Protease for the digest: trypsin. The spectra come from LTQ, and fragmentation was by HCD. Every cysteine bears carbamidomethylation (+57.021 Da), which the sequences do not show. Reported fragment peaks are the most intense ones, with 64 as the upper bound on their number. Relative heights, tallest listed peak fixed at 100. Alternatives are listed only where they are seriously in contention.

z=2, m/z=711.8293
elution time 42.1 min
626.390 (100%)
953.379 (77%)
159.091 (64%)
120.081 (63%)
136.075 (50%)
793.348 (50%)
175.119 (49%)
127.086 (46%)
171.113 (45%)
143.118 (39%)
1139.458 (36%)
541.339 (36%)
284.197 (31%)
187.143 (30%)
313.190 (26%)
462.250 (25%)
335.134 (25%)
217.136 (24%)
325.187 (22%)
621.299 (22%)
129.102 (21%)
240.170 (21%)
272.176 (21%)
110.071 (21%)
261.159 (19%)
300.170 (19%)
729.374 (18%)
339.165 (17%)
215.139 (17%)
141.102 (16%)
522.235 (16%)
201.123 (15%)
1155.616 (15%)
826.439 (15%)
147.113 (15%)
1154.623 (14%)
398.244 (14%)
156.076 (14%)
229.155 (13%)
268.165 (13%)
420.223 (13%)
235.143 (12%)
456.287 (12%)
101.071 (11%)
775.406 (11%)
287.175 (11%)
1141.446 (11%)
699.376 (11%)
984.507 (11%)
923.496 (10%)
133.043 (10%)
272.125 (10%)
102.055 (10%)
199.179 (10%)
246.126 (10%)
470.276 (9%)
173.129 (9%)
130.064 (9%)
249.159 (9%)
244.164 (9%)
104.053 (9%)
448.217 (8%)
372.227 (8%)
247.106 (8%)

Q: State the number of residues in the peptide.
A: 12 residues.

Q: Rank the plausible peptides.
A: GILWCGDVTMDR 99%

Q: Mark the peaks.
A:
175.119 y1
522.235 y4
621.299 y5
793.348 y7
953.379 y8
1139.458 y9
171.113 b2
284.197 b3
470.276 b4
143.118 a2
272.125 internal GDV
104.053 Imm-M
133.043 Imm-C(cam)
159.091 Imm-W

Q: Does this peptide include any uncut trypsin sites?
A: Missed sites: 0.

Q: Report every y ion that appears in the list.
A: y1, y4, y5, y7, y8 and y9.

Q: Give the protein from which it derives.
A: Protein EARLY-RESPONSIVE TO DEHYDRATION 7, chloroplastic (ERD7, O48832), residues 268 to 279 (not unique: other genes encoding it, 1).

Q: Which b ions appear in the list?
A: b2, b3 and b4.